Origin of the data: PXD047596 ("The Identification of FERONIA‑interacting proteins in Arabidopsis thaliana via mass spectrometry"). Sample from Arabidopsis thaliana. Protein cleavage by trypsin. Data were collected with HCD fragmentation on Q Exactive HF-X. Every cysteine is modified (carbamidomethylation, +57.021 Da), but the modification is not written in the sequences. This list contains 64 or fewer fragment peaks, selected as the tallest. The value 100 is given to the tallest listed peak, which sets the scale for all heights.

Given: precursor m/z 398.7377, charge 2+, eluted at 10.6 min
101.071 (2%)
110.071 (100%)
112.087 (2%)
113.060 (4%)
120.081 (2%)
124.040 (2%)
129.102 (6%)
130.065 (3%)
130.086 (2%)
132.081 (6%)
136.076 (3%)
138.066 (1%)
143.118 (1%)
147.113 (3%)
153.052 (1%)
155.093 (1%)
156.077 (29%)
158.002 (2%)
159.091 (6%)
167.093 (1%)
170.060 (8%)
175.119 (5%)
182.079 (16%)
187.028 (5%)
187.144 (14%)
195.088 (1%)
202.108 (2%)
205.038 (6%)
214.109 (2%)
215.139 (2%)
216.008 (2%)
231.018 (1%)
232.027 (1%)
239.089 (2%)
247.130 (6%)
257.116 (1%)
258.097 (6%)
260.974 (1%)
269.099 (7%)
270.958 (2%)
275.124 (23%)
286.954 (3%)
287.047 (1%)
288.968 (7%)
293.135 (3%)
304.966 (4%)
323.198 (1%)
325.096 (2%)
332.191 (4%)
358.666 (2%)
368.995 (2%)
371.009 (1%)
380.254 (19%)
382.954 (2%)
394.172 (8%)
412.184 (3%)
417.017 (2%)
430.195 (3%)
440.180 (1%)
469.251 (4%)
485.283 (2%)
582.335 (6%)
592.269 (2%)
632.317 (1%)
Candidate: TILHGGAK
Estimated confidence: 0.90
Modified residues: none
Mass error: +0.7 ppm
Matched intensity: 37%
Backbone bonds with an ion: 4 of 7
Annotated peaks:
110.07 → imm H
129.10 → y1-H2O
130.09 → y1-NH3
147.11 → y1
187.14 → a2
215.14 → b2
332.19 → y4
469.25 → y5
582.34 → y6